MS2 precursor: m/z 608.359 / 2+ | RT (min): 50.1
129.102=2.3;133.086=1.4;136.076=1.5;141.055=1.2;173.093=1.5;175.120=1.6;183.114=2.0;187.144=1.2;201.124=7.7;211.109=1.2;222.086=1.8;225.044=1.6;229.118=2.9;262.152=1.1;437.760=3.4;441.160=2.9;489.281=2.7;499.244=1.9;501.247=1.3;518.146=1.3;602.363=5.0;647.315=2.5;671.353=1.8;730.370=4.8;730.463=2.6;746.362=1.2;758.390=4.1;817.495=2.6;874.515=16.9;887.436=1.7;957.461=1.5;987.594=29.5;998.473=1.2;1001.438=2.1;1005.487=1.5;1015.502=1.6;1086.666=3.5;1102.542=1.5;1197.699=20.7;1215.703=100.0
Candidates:
1. EVIGSKLNISR, confident, 99%
Mods: none
Intensity explained: 73%
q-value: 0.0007
Taxon: Homo sapiens
Stretches of unproven order: N8-I9
Fragment annotation: y1 175.120, a2 201.124, b2-H2O 211.109, b2 229.118, y2 262.152, y8++ 437.760, y4 489.281, y5 602.363, y6 730.463, y7 817.495, y8 874.515, y9 987.594, y10 1086.666, precursor 1215.703

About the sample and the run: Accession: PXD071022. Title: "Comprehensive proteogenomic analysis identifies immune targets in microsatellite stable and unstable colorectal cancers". The biological source of the sample is Homo sapiens. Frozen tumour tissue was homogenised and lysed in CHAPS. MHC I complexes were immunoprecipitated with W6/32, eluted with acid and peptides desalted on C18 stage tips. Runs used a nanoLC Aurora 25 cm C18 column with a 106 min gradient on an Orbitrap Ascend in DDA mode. Conditions of this sample: material: primary tumor tissue (colon); clinical group: colorectal adenocarcinoma; extract: HLA class I peptides (W6/32 immunoprecipitation). Undigested sample; no protease applied. Measured on Orbitrap Ascend.